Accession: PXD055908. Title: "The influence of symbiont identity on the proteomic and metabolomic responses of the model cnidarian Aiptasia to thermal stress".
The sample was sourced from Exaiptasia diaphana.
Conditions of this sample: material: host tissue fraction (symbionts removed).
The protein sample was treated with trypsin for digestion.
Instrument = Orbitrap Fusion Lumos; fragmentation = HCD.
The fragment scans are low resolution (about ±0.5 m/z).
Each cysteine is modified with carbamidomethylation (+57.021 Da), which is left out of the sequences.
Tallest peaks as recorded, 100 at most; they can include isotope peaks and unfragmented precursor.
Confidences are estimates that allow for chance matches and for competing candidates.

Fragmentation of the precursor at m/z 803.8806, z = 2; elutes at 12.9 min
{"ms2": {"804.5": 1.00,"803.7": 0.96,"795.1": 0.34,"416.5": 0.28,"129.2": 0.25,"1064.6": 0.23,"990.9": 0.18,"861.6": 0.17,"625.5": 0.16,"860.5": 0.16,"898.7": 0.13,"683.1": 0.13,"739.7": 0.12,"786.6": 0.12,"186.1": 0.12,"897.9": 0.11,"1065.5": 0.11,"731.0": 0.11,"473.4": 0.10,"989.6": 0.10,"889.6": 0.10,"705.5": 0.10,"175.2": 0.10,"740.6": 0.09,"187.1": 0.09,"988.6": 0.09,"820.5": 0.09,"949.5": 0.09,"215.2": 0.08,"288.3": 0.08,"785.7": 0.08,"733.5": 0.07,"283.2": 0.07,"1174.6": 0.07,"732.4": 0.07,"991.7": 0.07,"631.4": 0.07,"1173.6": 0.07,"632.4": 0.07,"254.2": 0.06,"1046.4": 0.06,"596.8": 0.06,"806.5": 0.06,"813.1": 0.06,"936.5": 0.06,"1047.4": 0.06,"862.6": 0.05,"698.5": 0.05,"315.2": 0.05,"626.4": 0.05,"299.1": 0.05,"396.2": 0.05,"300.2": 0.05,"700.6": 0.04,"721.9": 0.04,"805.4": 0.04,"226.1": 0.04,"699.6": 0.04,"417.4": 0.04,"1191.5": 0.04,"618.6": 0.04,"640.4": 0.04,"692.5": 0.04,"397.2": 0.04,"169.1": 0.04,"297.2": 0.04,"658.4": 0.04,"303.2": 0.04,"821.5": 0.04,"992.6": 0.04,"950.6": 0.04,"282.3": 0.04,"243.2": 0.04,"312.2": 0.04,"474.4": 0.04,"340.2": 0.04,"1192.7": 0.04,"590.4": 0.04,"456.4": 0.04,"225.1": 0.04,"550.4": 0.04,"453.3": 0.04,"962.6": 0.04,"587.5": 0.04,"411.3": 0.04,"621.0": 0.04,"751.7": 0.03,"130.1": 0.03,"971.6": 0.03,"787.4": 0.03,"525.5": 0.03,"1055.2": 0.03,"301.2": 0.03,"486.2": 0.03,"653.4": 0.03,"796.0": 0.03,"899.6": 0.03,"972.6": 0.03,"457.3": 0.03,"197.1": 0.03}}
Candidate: ELDGKDEDSSDIRK, 99%
Mods: none; Elemental formula: C64H107N19O29; Calculated monoisotopic mass: 1605.7482 Da; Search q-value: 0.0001
Fragment matches: prec-H2O++ at 795.1; y3 at 416.5; y1-H2O at 129.2; y9 at 1064.6; y11++ at 625.5; y12++ at 683.1; y13++ at 739.7; y9 iso1 at 1065.5; b9 at 989.6; y6 at 705.5; y7 at 820.5; y8 at 949.5; a2 at 215.2; b11-H2O at 1173.6; y3 iso1 at 417.4; b11 at 1191.5; y5 at 618.6; b6-H2O at 640.4; b6 at 658.4; y2 at 303.2; y7 iso1 at 821.5; y8 iso1 at 950.6; b2 at 243.2; b3-H2O at 340.2; b2-H2O at 225.1; b5-H2O at 525.5